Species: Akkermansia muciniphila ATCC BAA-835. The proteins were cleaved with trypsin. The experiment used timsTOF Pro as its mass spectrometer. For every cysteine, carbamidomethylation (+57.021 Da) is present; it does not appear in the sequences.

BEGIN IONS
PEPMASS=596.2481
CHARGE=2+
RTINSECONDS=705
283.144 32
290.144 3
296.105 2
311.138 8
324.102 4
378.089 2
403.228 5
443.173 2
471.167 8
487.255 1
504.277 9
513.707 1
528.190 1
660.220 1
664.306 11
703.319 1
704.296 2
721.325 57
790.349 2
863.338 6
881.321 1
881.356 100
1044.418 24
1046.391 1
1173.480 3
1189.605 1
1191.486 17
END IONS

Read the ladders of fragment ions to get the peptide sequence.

Charge 2+ and m/z 596.2481 put the neutral mass of the precursor at 1190.482 Da.

y series, C-terminal end first, starting from the mass of water plus a proton (19.018):
y2 290.144: +271.126 = a gap that could be D + R
y3 403.228: +113.084 = L/I
y4 504.277: +101.049 = T
y5 664.306: +160.029 = C(+57.02)
y6 721.325: +57.019 = G
y7 881.356: +160.031 = C(+57.02)
y8 1044.418: +163.062 = Y
MH+ minus the last y ion: 147.07 = F

b series read N-terminus first; origin at a proton (1.007):
b2 311.138: +310.131 = a gap that could be F + Y
b3 471.167: +160.029 = C(+57.02)
b4 528.190: +57.023 = G

Partial sequence: FYCGCTL{271.126}. Leu and Ile weigh the same, so both are written L.

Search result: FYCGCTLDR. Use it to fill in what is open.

The gap of 271.126 is DR, calculated 271.128.
Total: 1190.485 Da calculated, 1190.482 Da from the precursor.

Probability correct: 0.99
Fragment matches:
y7: 881.356
y6: 721.325
a2: 283.144
y8: 1044.418
p: 1191.486
y5: 664.306
y4: 504.277
b3: 471.167
b2: 311.138
y7-H2O: 863.338
y3: 403.228
internal YC: 324.102
y2: 290.144
a3: 443.173
internal CGC: 378.089
internal YC-CO: 296.105
y6-NH3: 704.296
b4: 528.190
y4-NH3: 487.255
y6-H2O: 703.319
y8-H2O++: 513.707